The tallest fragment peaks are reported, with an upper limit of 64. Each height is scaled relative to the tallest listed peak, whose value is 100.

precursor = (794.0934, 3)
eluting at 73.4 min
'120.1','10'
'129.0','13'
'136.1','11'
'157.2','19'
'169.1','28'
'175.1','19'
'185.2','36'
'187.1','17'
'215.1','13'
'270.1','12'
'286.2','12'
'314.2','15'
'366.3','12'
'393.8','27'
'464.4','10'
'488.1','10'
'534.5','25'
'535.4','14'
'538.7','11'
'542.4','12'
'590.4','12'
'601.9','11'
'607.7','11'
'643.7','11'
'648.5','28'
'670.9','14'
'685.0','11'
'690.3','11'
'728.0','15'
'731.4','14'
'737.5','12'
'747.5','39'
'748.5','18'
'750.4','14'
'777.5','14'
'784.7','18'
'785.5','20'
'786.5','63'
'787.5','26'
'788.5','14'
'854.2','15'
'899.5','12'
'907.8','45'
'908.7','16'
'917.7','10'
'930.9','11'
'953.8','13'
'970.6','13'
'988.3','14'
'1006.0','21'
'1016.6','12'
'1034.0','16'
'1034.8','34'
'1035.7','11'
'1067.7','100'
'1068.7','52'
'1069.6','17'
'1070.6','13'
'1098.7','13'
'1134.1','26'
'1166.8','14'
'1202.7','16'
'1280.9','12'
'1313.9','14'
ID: IAEGPVPASAHALVPALPVNDADR
Certainty: 99%
Formula: C105H170N30O33
Share of listed intensity explained: 49%
Backbone bonds with an ion: 12 of 23
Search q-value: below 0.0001
Protein: Protein FAM98A (TGME49_293230, A0A125YK91)
Species: Toxoplasma gondii
Neutral mass: 2379.258 Da
Order not shown by the fragments: P5-V6, P7-L13, P18-V19, N20-D23
Peak annotations:
a2 or y1-H2O: 157.2
y1: 175.1
b2: 185.2
a3: 286.2
b3: 314.2
y7++: 393.8
y10++: 534.5
b12-H2O++: 542.4
y5: 590.4
b14-H2O++: 648.5
y20+++: 670.9
y7: 786.5
y7 isotope: 787.5
y8: 899.5
y18++: 907.8
y9: 970.6
y21++: 1034.0
y10: 1067.7
y10 isotope: 1068.7
y22++: 1098.7
y23++: 1134.1
y11: 1166.8

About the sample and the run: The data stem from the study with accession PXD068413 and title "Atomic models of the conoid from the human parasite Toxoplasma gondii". The sample was taken from Toxoplasma gondii. Isolated conoid preparation run on 12% Bis-Tris SDS-PAGE, lanes cut into three sections and pooled, in-gel trypsin digestion; 2 h gradient on C18 CSH nanocolumn, Orbitrap Eclipse OT-IT-HCD. Peptides were generated by digestion with trypsin. Instrument: Orbitrap Eclipse. Fragment masses are of low resolution, good to about 0.5 m/z.